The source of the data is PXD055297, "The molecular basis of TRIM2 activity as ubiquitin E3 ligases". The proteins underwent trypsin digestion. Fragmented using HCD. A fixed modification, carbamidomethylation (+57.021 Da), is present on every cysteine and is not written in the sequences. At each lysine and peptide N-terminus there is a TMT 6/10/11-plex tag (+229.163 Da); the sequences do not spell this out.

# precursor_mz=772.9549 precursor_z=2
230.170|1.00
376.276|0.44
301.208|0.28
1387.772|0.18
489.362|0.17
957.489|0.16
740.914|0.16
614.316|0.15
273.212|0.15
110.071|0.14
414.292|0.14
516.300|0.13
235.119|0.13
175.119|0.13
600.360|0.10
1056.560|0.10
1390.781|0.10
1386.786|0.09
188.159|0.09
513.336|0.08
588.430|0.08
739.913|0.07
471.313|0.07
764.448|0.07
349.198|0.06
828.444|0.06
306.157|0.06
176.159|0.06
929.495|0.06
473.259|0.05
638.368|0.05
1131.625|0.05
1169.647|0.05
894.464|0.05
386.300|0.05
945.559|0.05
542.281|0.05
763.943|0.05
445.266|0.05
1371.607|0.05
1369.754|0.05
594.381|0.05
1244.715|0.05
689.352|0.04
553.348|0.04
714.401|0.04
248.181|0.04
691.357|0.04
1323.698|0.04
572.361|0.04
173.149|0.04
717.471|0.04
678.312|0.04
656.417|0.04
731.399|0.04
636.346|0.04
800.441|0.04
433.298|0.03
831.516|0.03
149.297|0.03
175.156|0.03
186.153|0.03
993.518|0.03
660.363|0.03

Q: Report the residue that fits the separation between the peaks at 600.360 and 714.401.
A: The separation is 114.041, consistent with asparagine (N) at residue mass 114.043.

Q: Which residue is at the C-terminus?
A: Residue: lysine (K).

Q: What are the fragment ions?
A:
ion	m/z
y1	376.276
y2	489.362
y3	588.430
y4	717.471
y5	831.516
y6	945.559
y8	1131.625
y9	1244.715
b1	301.208
b2	414.292
b3	471.313
b4	600.360
b5	714.401
b6	828.444
b7	957.489
b8	1056.560
b9	1169.647
a1	273.212
a2	386.300
a4	572.361
a7	929.495
prec-NH3²⁺	764.448
cleaved tag	230.170

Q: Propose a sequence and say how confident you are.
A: ALGENNEVLK
Conf.: 99%

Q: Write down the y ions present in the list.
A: y1, y2, y3, y4, y5, y6, y8 and y9.

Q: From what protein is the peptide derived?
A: Aspartate aminotransferase, mitochondrial (Got2, P05202, Mus musculus), residues 113 to 122.